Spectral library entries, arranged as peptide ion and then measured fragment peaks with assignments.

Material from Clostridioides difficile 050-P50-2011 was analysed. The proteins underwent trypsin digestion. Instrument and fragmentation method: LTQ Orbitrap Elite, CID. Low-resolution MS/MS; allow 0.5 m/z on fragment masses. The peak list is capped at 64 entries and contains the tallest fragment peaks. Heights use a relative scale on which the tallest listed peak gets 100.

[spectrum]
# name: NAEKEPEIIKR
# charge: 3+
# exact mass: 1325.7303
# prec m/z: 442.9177
> 158.06 (7)
> 186.06 (6) = b2
> 240.21 (5)
> 265.16 (12) = y4^2+
> 265.82 (5)
> 303.24 (9) = y2
> 315.21 (5) = b3
> 371.23 (5)
> 375.29 (11)
> 378.39 (53) = y6^2+
> 381.06 (7)
> 382.12 (6)
> 385.60 (9)
> 387.20 (5)
> 394.31 (7)
> 397.15 (5)
> 398.24 (5)
> 399.07 (5)
> 402.41 (5)
> 405.14 (38) = y10^3+
> 407.36 (9)
> 408.28 (21)
> 409.01 (10)
> 411.06 (6)
> 411.96 (5)
> 413.03 (7)
> 416.32 (25) = y3
> 417.14 (7) = y3 isotope
> 418.24 (7)
> 419.36 (6)
> 420.41 (6)
> 421.59 (8)
> 422.28 (13)
> 424.37 (24)
> 425.33 (47) = b4-18
> 426.27 (13)
> 427.37 (7)
> 428.32 (11)
> 430.61 (8)
> 431.47 (57)
> 433.89 (100)
> 434.85 (13)
> 468.21 (11)
> 507.00 (31) = y8^2+
> 529.29 (12) = y4
> 530.35 (10)
> 542.63 (5)
> 555.39 (7)
> 562.51 (39)
> 563.44 (10)
> 571.50 (78) = y9^2+
> 572.35 (17)
> 573.36 (5)
> 579.94 (27)
> 590.70 (5)
> 591.70 (5)
> 607.02 (33) = y10^2+
> 607.94 (5)
> 611.74 (6)
> 612.50 (6)
> 615.44 (6)
> 654.39 (5)
> 755.60 (11) = y6
> 798.42 (8) = b7
Reliability: secure

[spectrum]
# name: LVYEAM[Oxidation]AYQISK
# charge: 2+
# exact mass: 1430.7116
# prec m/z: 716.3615
> 347.33 (7) = y3
> 458.40 (6) = y4-17
> 475.36 (14) = y4
> 505.34 (8) = b4
> 554.40 (8)
> 555.49 (6)
> 576.43 (8) = b5
> 579.87 (6)
> 592.12 (9)
> 601.75 (12)
> 605.64 (7)
> 610.43 (100) = y10^2+
> 611.35 (9)
> 624.58 (6)
> 629.18 (6)
> 633.70 (8)
> 638.44 (18) = y5
> 644.34 (7)
> 659.40 (6)
> 660.42 (10)
> 667.09 (7)
> 671.87 (7)
> 672.69 (8)
> 681.56 (13)
> 684.69 (19)
> 689.51 (16)
> 692.73 (9)
> 693.50 (15)
> 694.66 (25)
> 695.46 (6)
> 696.35 (6)
> 698.13 (29)
> 699.06 (32)
> 700.05 (10)
> 700.93 (7)
> 702.56 (6)
> 703.78 (15)
> 704.78 (10)
> 707.29 (28) = parent-18^2+
> 708.28 (9)
> 746.69 (10)
> 747.73 (7)
> 749.13 (6)
> 750.12 (19)
> 760.29 (6)
> 794.54 (8) = b7
> 856.50 (24) = y7
> 857.57 (11) = y7 isotope
> 862.15 (6)
> 898.36 (8)
> 913.26 (6)
> 927.58 (27) = y8
> 928.52 (14) = y8 isotope
> 931.75 (9)
> 951.18 (6)
> 957.59 (11) = b8
> 962.04 (6)
> 1056.56 (19) = y9
> 1057.65 (6)
> 1085.54 (10) = b9
> 1198.60 (17) = b10
> 1199.66 (6) = b10 isotope
> 1219.73 (31) = y10
> 1220.68 (13) = y10 isotope
Reliability: secure

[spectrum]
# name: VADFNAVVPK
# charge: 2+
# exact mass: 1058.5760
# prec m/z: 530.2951
> 171.15 (8) = b2
> 226.23 (8) = y2-18
> 227.24 (2)
> 244.18 (49) = y2
> 245.18 (6)
> 286.18 (10) = b3
> 325.35 (2) = y3-18
> 343.28 (28) = y3
> 344.32 (3)
> 405.31 (7) = a4
> 415.26 (2)
> 427.98 (2)
> 433.34 (6) = b4
> 440.34 (1)
> 441.54 (1)
> 442.35 (9) = y4
> 443.46 (2) = y4 isotope
> 445.38 (9) = y8^2+
> 470.98 (3)
> 471.98 (2)
> 480.71 (3) = y9^2+
> 481.62 (2)
> 502.45 (2)
> 512.42 (4)
> 513.37 (10) = y5
> 514.51 (4) = y5 isotope
> 518.93 (2)
> 521.34 (17) = parent-18^2+
> 522.32 (1)
> 547.35 (3) = b5
> 601.34 (6) = b6-17
> 618.36 (7) = b6
> 619.47 (2) = b6 isotope
> 627.45 (25) = y6
> 628.47 (7) = y6 isotope
> 646.52 (2)
> 647.56 (2)
> 652.99 (2)
> 669.56 (2)
> 672.48 (2)
> 682.29 (1)
> 685.38 (1)
> 689.21 (2)
> 699.58 (3)
> 700.42 (12) = b7-17
> 701.54 (4) = b7-17 isotope
> 717.46 (21) = b7
> 718.40 (8) = b7 isotope
> 745.46 (2)
> 771.51 (2)
> 774.55 (22) = y7
> 775.52 (8) = y7 isotope
> 788.52 (3) = a8
> 798.53 (5) = b8-18
> 799.48 (23) = b8-17
> 800.46 (10) = b8-17 isotope
> 816.49 (59) = b8
> 817.51 (18) = b8 isotope
> 872.63 (1)
> 889.55 (100) = y8
> 890.65 (35) = y8 isotope
> 913.54 (2) = b9
> 960.57 (13) = y9
> 961.65 (5) = y9 isotope
Reliability: secure

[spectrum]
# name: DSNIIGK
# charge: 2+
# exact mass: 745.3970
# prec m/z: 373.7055
> 147.15 (12) = y1
> 175.07 (9) = a2
> 201.11 (11)
> 203.00 (8) = b2
> 204.16 (21) = y2
> 216.06 (8)
> 226.07 (8)
> 244.18 (13)
> 260.20 (7)
> 262.25 (12)
> 270.12 (7)
> 283.99 (8)
> 288.22 (11)
> 315.27 (7)
> 316.48 (16)
> 317.33 (26) = y3 or b3
> 323.45 (30)
> 324.32 (7)
> 327.23 (8)
> 328.24 (14)
> 329.21 (13)
> 330.21 (14)
> 337.58 (11)
> 338.33 (12)
> 339.30 (7)
> 343.31 (7)
> 344.16 (13)
> 345.21 (12)
> 346.26 (7)
> 347.35 (11)
> 349.81 (11)
> 350.88 (9)
> 351.90 (13)
> 353.96 (8)
> 355.22 (66)
> 356.27 (100)
> 357.19 (75)
> 358.23 (37)
> 359.68 (7)
> 361.56 (18)
> 364.44 (96) = parent-18^2+
> 365.16 (50)
> 365.77 (15)
> 402.16 (7)
> 423.28 (9)
> 425.07 (17)
> 430.10 (16) = b4 or y4
> 446.47 (10)
> 453.42 (7)
> 458.60 (15)
> 459.26 (39)
> 459.93 (14)
> 472.25 (7)
> 473.18 (7)
> 488.41 (10)
> 502.31 (23)
> 503.46 (23)
> 508.54 (7)
> 531.24 (8)
> 543.39 (13) = b5
> 544.35 (20) = y5
> 601.65 (7)
> 602.50 (9)
> 634.39 (7)
Reliability: secure

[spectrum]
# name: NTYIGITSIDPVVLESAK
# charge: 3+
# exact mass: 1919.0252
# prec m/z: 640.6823
> 279.18 (29)
> 399.23 (25)
> 417.36 (40)
> 421.67 (23)
> 454.78 (29)
> 473.39 (52) = b9-18^2+
> 474.39 (24)
> 479.42 (78) = y9^2+
> 535.97 (25) = y10^2+
> 539.85 (19) = b10^2+
> 547.41 (26) = y5
> 568.46 (35)
> 571.41 (31)
> 579.18 (22)
> 580.64 (22)
> 590.84 (18)
> 596.40 (21)
> 600.27 (22)
> 605.84 (35)
> 607.23 (22)
> 609.11 (19)
> 612.01 (30)
> 613.27 (26)
> 614.13 (24)
> 618.73 (27)
> 622.30 (29)
> 623.26 (92)
> 624.35 (28)
> 625.17 (22)
> 626.19 (22)
> 627.15 (27)
> 627.95 (29)
> 629.24 (68)
> 630.32 (92) = y12^2+
> 631.28 (24)
> 632.09 (53)
> 633.09 (21)
> 662.40 (64) = b6
> 672.41 (23)
> 692.14 (20)
> 715.46 (29)
> 745.08 (24)
> 745.70 (20)
> 762.24 (35)
> 766.84 (19)
> 771.67 (33) = y15^2+
> 772.35 (32)
> 773.28 (31)
> 782.49 (50)
> 796.41 (48)
> 816.22 (37)
> 821.61 (20)
> 832.44 (24) = b8-18
> 842.72 (100) = y8
> 843.60 (38) = y8 isotope
> 844.80 (27)
> 850.52 (22) = b8
> 853.28 (66) = y16^2+
> 854.13 (21)
> 861.36 (41)
> 945.72 (20)
> 957.58 (84) = y9
> 958.72 (20) = y9 isotope
> 1003.66 (30)
Reliability: secure